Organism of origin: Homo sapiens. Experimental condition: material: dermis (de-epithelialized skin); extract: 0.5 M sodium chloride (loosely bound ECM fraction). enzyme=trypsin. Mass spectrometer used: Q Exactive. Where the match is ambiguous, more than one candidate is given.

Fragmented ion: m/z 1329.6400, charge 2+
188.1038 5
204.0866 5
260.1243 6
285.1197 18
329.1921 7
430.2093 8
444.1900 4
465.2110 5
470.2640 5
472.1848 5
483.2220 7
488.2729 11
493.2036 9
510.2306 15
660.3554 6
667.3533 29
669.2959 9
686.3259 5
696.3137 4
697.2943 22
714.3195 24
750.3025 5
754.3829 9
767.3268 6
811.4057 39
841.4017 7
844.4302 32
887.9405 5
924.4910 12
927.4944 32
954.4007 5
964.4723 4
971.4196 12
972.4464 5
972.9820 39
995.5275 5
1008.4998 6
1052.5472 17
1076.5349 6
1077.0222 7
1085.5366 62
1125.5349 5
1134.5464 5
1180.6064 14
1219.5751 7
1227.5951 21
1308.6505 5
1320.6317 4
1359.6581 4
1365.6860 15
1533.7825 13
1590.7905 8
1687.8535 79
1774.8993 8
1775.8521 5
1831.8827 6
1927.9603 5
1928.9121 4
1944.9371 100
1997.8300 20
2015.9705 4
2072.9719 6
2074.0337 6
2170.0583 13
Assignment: GFP(+15.99)GNPGAP(+15.99)GSPGPAGQQGAIGSP(+15.99)GPAGPR
Certainty: likely, 65%
Fragment annotation: y3 = 329.1921; y7 = 667.3533; y8 = 754.3829; y9 = 811.4057; y10 = 924.4910; y11 = 995.5275; y12 = 1052.5472; y13 = 1180.6064; y14 = 1308.6505; y15 = 1365.6860; y17 = 1533.7825; y18 = 1590.7905; y19 = 1687.8535; y19^2 = 844.4302; y20 = 1774.8993; y20^2 = 887.9405; y21 = 1831.8827; y22 = 1944.9371; y22^2 = 972.9820; y23 = 2015.9705; y23^2 = 1008.4998; y25 = 2170.0583; y25^2 = 1085.5366; y28^2 = 1227.5951; b8 = 714.3195; b11 = 971.4196; y22-17^2 = 964.4723; y25-18^2 = 1076.5349; y25-17^2 = 1077.0222; b5-17 = 472.1848; b8-18 = 696.3137; b8-17 = 697.2943; b11-17 = 954.4007; a8 = 686.3259; precursor-18^2 = 1320.6317; int. P(+15.99)GN = 285.1197; int. PGAP(+15.99)GS = 483.2220; int. P(+15.99)GNPGA = 510.2306